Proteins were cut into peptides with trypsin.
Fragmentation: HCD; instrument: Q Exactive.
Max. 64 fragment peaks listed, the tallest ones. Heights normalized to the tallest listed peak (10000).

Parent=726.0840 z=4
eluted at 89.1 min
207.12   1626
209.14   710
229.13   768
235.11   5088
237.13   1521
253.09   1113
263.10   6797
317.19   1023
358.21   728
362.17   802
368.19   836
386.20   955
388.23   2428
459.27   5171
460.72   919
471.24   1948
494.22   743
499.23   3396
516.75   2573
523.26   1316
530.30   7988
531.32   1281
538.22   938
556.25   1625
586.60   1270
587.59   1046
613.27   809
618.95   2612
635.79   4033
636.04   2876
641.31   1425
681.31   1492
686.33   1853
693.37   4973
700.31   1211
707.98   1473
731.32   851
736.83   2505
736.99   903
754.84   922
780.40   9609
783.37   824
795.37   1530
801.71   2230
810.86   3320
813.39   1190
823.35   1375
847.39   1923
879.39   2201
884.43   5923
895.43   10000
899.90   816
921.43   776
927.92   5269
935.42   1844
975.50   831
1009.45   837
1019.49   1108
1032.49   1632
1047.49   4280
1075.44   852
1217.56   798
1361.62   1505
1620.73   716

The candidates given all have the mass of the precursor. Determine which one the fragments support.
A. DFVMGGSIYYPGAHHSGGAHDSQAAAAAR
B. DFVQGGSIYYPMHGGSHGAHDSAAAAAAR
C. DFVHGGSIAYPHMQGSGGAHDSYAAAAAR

Candidate C, DFVHGGSIAYPHMQGSGGAHDSYAAAAAR. Matches among the b and y ions: 8 for A, 8 for B and 35 for C.

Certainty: secure, 99%
Fragment annotation:
209.14 internal-VH-CO
229.13 y2-NH3
235.11 a2
237.13 internal-VH
253.09 internal-HD
263.10 b2
317.19 y3
362.17 b3
388.23 y4
459.27 y5
471.24 a4
494.22 internal-PHMQ
499.23 b4
516.75 y10++
530.30 y6
556.25 b5
586.60 y18+++
613.27 b6
618.95 y19+++
635.79 y26++++
636.04 y26++++ isotope
641.31 b12++
681.31 y15++
693.37 y7
700.31 b7
707.98 b21+++
736.83 y16-NH3++
736.99 b22+++
780.40 y8
795.37 b8-H2O
801.71 y25+++
810.86 y17++
813.39 b8
847.39 y26+++
879.39 y18++
884.43 b9
895.43 y9
899.90 b18++
927.92 y19++
935.42 b19++
1009.45 y20++
1019.49 a10
1032.49 y10
1047.49 b10
1217.56 y13
1361.62 y15
1620.73 y17